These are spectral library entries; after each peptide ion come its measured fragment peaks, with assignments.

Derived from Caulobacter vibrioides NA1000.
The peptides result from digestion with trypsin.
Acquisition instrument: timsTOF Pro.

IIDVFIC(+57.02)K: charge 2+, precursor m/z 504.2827
199.179 1 a2
233.165 5
247.124 1
274.118 3
274.128 4
284.184 1
289.132 4 y2-H2O
290.114 6 y2-NH3
297.178 1
307.126 2
307.143 40 y2
308.139 2
317.149 2
328.186 2 int IDV
342.203 17 b3
360.230 1 int VFI
362.170 21 int DVF
372.147 1
387.247 2
390.157 1
396.249 2
405.173 1
413.282 1
420.226 27 y3
421.192 2 int FIC(+57.02)
426.203 1
431.234 2
447.259 2
448.251 1
475.254 18 int IDVF
477.181 1
488.207 1
489.277 2
490.270 1
507.188 1
522.204 4
544.273 3
548.254 1
560.346 3
564.451 1
567.274 2
567.296 35 y4
585.341 1
601.314 1
607.302 2
636.288 2
666.363 17 y5
677.358 2
690.386 3
748.386 2
749.344 1
763.378 4 y6-H2O
781.350 3
781.390 100 y6
811.417 2
841.466 1
868.936 2
894.475 33 y7
How sure: confident

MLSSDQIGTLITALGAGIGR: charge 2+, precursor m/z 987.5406
217.136 3 a2
232.138 5 y2
261.156 3
307.128 4
312.150 3
397.154 3
402.244 15 y4
419.201 3 b4
427.237 2
470.262 3
473.279 6 y5
530.303 32 y6
531.239 12
535.228 4
549.201 5
551.252 5
559.271 3
564.269 3
583.343 4
599.246 3
626.247 5
643.389 24 y7
644.274 5 b6-H2O
644.367 2
645.259 7 b6-NH3
645.323 3
662.286 17 b6
688.324 4
698.391 3
714.431 14 y8
757.346 10 b7-H2O
766.418 3
775.354 16
775.367 18 b7
803.442 3
815.472 35 y9
823.972 2
832.387 5 b8
845.430 2
856.466 4 y18-H2O++
865.475 8 y18++
915.477 3
916.430 4
928.552 27 y10
933.428 3 b9
933.447 4
1028.508 5 b10-H2O
1041.620 3
1041.648 9 y11
1042.639 3
1142.699 5 y12
1181.693 3 y13-H2O
1199.716 28 y13
1200.695 12
1312.794 6 y14
1545.870 5
1545.881 5
1699.919 5
1699.961 5
1731.942 6
1956.053 27
1973.990 8
1974.072 100 precursor
1977.049 5
How sure: confident